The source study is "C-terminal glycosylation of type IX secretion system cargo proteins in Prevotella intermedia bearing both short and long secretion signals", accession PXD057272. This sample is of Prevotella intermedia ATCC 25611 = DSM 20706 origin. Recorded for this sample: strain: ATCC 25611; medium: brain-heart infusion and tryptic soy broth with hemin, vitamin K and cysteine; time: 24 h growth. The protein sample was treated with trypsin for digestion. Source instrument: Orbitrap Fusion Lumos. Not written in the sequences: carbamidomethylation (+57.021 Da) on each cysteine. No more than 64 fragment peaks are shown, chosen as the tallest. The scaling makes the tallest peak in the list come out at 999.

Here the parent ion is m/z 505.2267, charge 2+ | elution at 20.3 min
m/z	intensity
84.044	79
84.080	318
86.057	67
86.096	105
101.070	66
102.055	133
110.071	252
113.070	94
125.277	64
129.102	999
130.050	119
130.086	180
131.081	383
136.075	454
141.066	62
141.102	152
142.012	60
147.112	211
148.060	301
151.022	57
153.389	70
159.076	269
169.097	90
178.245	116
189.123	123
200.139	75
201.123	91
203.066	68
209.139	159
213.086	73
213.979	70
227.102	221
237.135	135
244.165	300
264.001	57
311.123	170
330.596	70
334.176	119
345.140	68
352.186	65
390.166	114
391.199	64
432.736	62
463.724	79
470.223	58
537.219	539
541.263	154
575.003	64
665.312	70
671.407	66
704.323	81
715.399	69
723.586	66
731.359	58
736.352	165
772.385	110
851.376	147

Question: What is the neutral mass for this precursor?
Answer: Evaluating 2 × (m/z − 1.00728) gives 1008.439 Da.

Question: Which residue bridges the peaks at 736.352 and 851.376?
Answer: The interval measures 115.024 and matches aspartate (D), residue mass 115.027.

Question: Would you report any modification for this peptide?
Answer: No, there is none to report.

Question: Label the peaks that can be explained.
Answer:
y1 +E	148.060
y2 +Y	311.123
y4 +PE	537.219
y5 +K	665.312
y6 +A	736.352
y7 +D	851.376
b2 +AS	159.076
b4 +DA	345.140
y1-18	130.050
b2-18	141.066
a2	131.081
internal PEY	390.166
imm E-18	84.044
imm K-17	84.080
imm E	102.055
imm Y	136.075

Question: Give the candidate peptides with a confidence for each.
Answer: ASDAKPEYE [secure]